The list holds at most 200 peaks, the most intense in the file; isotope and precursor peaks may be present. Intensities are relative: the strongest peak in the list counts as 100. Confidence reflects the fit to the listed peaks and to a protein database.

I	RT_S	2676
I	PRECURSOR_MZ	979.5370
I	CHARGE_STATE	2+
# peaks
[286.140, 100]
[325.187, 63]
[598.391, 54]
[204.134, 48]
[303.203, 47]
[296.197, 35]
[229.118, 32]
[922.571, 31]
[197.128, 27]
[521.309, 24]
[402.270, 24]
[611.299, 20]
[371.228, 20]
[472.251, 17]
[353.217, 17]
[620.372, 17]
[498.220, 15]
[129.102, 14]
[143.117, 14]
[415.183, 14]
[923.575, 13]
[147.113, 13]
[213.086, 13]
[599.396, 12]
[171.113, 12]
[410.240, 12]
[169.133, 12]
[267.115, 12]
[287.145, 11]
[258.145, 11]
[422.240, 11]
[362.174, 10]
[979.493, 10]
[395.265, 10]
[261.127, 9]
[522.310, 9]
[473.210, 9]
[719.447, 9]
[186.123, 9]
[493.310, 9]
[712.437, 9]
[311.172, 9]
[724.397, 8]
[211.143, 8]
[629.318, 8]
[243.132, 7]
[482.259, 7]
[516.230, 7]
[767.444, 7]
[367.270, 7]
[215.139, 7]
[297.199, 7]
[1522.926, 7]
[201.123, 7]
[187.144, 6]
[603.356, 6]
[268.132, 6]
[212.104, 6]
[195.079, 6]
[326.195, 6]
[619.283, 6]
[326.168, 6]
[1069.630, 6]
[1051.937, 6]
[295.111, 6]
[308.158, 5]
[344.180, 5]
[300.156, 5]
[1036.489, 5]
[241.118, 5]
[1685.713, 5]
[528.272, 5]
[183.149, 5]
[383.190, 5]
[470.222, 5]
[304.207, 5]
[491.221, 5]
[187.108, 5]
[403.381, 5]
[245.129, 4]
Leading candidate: IDGLETLM[+15.9949]FPLNPVVVGK
Assignment confidence: 98%
Mods: oxidation on M8 | Formula: C90H148N20O26S | Intensity explained: 80% | Cleavages seen: 12 of 17 | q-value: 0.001 | Protein match: Aldo/keto reductase (JK351_04475, A0A8T5CLV1) | Position in protein: 157-174 | Measured neutral mass: 1957.059 Da | Order not fixed by the main ion series: I1-D2, L4-E5, L7-M8, P10-L11, P13-V14
Fragment assignments:
286.140  b3+
325.187  internal PLN
598.391  y6+
204.134  y2+
303.203  y3+
296.197  internal PVV
229.118  b2+
922.571  y9+
197.128  internal PV
521.309  internal PLNPV
402.270  y4+
611.299  b6-H2O+
472.251  internal FPLN
620.372  internal PLNPVV
129.102  y1-H2O+
143.117  internal GL-CO
415.183  internal DGLE
923.575  y9+ iso1
147.113  y1+
599.396  y6+ iso1
171.113  internal GL
410.240  internal NPVV
169.133  internal PV-CO
267.115  internal M[+15.9949]F-CO
287.145  b3+ iso1
258.145  a3+
422.240  internal PLNP
362.174  internal TLM[+15.9949]
395.265  internal PVVV
261.127  internal LM[+15.9949]
522.310  internal PLNPV iso1
186.123  y2-H2O+
712.437  y7+
311.172  internal NPV
211.143  internal PL
629.318  b6+
243.132  internal LE
215.139  internal TL
297.199  internal PVV iso1
201.123  a2+
187.144  internal TL-CO
268.132  b3-H2O+
212.104  internal NP
326.168  internal LET-H2O
1069.630  y10+
295.111  internal M[+15.9949]F
344.180  internal LET
300.156  internal GLE
528.272  b5+
183.149  internal PL-CO
304.207  y3+ iso1
187.108  y2-NH3+
245.129  internal FP

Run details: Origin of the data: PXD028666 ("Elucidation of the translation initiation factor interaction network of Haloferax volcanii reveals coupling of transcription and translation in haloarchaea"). The sample comes from Haloferax volcanii. The sample: material: cytoplasmic extract, nickel affinity eluate; extract: His6-tag co-affinity isolation, tryptic digest. Digestion: trypsin. Spectra from LTQ Orbitrap Velos, fragmentation method HCD.